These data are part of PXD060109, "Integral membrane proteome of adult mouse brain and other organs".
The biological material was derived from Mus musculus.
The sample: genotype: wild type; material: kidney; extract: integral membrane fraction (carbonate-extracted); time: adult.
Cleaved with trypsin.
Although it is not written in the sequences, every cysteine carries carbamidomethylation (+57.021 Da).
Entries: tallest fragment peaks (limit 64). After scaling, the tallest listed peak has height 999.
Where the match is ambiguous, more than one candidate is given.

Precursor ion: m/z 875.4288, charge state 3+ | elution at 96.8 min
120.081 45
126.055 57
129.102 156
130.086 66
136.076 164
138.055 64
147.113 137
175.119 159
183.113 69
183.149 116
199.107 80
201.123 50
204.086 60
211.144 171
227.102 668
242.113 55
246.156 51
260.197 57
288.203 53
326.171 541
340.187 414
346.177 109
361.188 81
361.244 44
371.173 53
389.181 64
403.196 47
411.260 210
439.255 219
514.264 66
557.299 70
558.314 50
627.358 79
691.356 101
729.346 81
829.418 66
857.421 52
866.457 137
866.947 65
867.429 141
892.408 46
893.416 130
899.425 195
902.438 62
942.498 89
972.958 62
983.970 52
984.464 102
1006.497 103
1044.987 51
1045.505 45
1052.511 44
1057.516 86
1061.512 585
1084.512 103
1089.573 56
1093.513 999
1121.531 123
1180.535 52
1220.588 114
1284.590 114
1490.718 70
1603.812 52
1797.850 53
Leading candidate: IPEVPGSFPSSNKYDLSDM(ox)NAIAR (prob. 0.99)
Formula: C114H178N30O39S
Theoretical neutral mass: 2623.2588 Da
Precursor mass error: +2.2 ppm
Bonds covered: 13 of 23
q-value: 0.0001
Protein: Beta-1,3-galactosyl-O-glycosyl-glycoprotein beta-1,6-N-acetylglucosaminyltransferase (Gcnt1, Q09324)
Position in protein: 329-352
Measured neutral mass: 2623.265 Da
Residues the ladder does not order: I1-P2, G6-S7, P9-K13, S17-D18, M19-I22
Marked peaks: Imm-F = 120.081, Imm-Y = 136.076, y1 = 175.119, int LS-H2O = 183.113, a2 = 183.149, int PE-CO = 199.107, int LS = 201.123, b2 = 211.144, int PE = 227.102, int PGS = 242.113, y2 = 246.156, int PEV = 326.171, b3 = 340.187, int PGSF = 389.181, a4 = 411.260, b4 = 439.255, int PSSNK = 514.264, y6-CH4SO = 627.358, y6 = 691.356, y8-CH4SO = 829.418, b16-H2O^2 = 857.421, y16-CH4SO^2 = 867.429, y8 = 893.416, y16^2 = 899.425, y9-CH4SO = 942.498, y17^2 = 972.958, y9 = 1006.497, y19^2 = 1044.987, y20-CH4SO^2 = 1061.512, y20-H2O^2 = 1084.512, y20^2 = 1093.513, y10 = 1121.531, y11-CH4SO = 1220.588, y11 = 1284.590, y16 = 1797.850